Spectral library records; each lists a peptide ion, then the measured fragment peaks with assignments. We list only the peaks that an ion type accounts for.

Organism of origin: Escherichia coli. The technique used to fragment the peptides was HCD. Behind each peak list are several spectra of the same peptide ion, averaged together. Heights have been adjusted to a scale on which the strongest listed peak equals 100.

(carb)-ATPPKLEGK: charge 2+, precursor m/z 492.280
102.0554	11	imm E
115.0506	32	b1
129.1024	36	y1-H2O
130.0864	10	y1-NH3
147.1129	18	y1
188.1033	11	a2
198.0875	6	b2-H2O
204.1344	31	y2
216.0980	18	b2
226.1545	6	internal PK
323.2081	8	internal PPK
336.2076	11	y6++
375.7286	12	y7-H2O++
384.7338	87	y7++
435.2580	6	y8++
446.2602	9	y4
468.2813	6	internal PKLE
565.3337	18	internal PPKLE
574.3533	9	y5
622.3540	7	internal PPKLEG
653.3991	11	y6-H2O
671.4072	66	y6
750.4484	10	y7-H2O
768.4600	100	y7
869.5074	6	y8
ID confidence: 99%